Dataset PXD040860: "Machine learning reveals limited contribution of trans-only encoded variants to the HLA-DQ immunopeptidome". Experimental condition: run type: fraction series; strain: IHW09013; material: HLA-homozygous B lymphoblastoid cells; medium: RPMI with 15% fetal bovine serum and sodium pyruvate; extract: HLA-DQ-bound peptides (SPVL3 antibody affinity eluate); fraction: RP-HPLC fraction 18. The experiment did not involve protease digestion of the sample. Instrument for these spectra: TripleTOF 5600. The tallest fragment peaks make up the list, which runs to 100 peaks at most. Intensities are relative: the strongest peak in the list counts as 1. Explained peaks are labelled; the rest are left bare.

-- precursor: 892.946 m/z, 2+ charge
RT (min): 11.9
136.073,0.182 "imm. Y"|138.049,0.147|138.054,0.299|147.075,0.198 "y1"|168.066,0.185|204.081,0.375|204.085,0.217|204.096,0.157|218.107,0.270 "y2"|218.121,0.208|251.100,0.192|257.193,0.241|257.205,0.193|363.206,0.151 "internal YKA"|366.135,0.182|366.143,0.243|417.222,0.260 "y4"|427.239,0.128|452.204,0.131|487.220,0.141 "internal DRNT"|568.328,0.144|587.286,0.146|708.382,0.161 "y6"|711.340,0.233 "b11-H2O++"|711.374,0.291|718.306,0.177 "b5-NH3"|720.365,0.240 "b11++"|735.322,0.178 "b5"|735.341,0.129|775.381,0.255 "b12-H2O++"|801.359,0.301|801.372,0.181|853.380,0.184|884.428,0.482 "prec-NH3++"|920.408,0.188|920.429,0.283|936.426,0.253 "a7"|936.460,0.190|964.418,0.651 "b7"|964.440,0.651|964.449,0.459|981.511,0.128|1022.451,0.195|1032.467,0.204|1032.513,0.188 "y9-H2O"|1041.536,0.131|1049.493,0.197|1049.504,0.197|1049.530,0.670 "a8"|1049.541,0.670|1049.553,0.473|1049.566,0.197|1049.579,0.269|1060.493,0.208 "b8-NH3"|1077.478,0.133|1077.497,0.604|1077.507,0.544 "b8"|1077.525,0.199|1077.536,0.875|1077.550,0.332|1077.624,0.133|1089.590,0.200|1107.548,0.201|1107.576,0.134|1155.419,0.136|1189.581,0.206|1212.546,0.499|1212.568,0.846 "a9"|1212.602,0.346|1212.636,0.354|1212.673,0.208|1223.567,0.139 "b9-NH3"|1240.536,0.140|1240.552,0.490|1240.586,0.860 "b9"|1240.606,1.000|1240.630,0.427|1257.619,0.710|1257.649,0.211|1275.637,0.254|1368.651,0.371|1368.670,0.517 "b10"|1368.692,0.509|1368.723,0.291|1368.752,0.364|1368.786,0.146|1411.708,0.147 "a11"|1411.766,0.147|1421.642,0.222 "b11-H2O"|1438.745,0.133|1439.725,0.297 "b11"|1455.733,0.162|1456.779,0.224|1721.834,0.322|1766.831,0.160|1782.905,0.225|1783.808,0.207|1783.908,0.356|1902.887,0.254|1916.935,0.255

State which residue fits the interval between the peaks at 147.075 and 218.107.
Observed difference: 71.032. Matching residue: alanine (A). Residue mass: 71.037.

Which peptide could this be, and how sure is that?
#1 YWDRNTQIYKAQAQ: very strong

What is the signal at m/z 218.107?
m/z 218.107 is due to y2, that is, the last 2 residues (AQ), charge 1+.

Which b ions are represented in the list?
b5, b7, b8, b9, b10 and b11.

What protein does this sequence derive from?
HLA class I histocompatibility antigen, B alpha chain (HLA-B, P01889), residues 83 to 96.